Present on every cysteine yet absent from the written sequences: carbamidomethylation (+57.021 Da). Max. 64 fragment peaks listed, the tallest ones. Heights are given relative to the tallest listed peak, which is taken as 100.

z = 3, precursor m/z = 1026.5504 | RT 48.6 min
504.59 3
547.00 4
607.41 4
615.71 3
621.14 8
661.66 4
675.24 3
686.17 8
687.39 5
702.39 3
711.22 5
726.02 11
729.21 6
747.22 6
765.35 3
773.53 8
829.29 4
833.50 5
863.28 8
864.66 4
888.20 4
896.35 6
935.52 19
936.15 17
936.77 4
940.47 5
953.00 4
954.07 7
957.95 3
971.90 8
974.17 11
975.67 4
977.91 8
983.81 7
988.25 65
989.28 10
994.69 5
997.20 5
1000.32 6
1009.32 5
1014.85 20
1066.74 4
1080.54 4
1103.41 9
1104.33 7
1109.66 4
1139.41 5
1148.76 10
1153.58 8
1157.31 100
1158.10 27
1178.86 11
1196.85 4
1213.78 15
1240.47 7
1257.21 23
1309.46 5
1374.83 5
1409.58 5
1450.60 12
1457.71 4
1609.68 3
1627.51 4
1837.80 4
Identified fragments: 547.00 is b_6-H2O+ | 686.17 is y_7+ | 726.02 is y_14++ | 747.22 is b_8-H2O+ | 833.50 is y_16++ | 863.28 is b_17++ | 935.52 is y_27+++ | 974.17 is y_28+++ | 1103.41 is y_11+ or b_11+ | 1153.58 is b_22++ | 1157.31 is y_22++ | 1213.78 is y_23++ | 1240.47 is y_12+ | 1257.21 is y_24++ | 1409.58 is b_28++ | 1450.60 is y_14+ | 1609.68 is b_16-H2O+ | 1837.80 is b_18+
Ranked matches:
1. ASDGSFSLPLKPVISQPIHDSKSPGASNLK (fairly confident)
Formula: C136H221N37O44 | Explained intensity: 42% | Bond coverage: 12 of 29

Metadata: Derived from Homo sapiens. Recorded for this sample: material: cultured cells; health: colorectal cancer; mixed cell lines: SW480 (non-metastatic) and SW620 (metastatic). Cleaved with trypsin. Which instrument? LTQ Orbitrap Velos. Fragment tolerance: 0.5 m/z.